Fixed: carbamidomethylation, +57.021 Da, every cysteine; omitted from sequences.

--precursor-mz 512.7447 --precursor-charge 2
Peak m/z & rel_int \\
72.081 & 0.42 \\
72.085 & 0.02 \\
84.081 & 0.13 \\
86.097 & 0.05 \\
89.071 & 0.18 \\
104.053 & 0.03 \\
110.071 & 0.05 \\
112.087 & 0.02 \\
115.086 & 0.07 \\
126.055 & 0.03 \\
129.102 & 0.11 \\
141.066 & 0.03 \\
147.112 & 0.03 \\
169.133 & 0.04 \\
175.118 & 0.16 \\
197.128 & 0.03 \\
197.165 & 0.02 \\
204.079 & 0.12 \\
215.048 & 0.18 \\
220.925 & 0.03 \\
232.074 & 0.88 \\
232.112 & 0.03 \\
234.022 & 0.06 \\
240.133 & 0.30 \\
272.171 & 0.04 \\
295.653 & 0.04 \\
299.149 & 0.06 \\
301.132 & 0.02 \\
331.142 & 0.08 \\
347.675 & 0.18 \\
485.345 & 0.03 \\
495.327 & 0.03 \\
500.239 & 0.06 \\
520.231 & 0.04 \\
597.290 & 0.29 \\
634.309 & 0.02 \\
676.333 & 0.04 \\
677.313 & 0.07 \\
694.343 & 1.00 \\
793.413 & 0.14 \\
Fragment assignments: imm V (72.081) | imm M (104.053) | imm H (110.071) | imm R-NH3 (112.087) | internal VP-CO (169.133) | y(1) (175.118) | internal VP (197.128) | a(2) (204.079) | b(2) (232.074) | y(5)(2+) (299.149) | b(3) (331.142) | y(6)(2+) (347.675) | y(4) (500.239) | internal PPGMH (520.231) | y(5) (597.290) | y(6)-NH3 (677.313) | y(6) (694.343) | y(7) (793.413)
Peptide: ACVPPGMHR
Confidence: confident, 99%
Runners-up: none close
Monoisotopic mass: 1023.4742 Da
Mass error: +0.6 ppm
Matched intensity: 71%
Protein: Ribonuclease III domain-containing protein RNC1, chloroplastic (RNC1, Q9SZV0)

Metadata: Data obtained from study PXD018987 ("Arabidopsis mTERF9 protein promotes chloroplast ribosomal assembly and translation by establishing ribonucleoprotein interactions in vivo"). Organism(s): Arabidopsis thaliana. Spectra were acquired on Q Exactive.